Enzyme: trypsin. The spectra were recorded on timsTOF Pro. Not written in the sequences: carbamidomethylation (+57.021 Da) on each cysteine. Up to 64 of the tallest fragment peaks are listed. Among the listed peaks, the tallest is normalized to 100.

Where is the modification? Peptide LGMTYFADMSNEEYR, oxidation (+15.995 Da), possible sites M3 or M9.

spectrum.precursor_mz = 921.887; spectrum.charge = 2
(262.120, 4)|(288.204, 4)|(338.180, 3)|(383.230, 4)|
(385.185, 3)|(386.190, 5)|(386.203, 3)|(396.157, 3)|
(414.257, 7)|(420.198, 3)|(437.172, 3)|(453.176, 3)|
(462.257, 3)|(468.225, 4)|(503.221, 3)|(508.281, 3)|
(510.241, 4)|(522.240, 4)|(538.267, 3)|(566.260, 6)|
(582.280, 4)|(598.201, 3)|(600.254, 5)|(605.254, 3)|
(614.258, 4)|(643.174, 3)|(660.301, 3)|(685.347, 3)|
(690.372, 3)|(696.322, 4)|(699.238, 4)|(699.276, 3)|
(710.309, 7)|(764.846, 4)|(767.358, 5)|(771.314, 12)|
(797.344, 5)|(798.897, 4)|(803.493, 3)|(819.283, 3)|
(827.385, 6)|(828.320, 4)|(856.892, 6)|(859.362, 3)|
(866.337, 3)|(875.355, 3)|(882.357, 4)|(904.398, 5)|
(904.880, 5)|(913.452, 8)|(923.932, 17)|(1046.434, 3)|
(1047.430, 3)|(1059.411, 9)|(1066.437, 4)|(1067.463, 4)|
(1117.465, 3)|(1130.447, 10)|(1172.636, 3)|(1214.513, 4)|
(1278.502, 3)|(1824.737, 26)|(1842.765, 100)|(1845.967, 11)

Modification at M9 explains y12++ at 771.314, y8 at 1059.411 and y9 at 1130.447; modification at M3 does not. The site of modification is M9; the peptide is LGMTYFADM[Oxidation]SNEEYR.

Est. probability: 99%
Ions assigned: 338.180 y2, 385.185 b4-H2O, 538.267 a5, 566.260 b5, 710.309 y5, 771.314 y12++, 797.344 y6, 828.320 y13-NH3++, 1046.434 b9, 1047.430 b9 iso1, 1059.411 y8, 1130.447 y9, 1842.765 precursor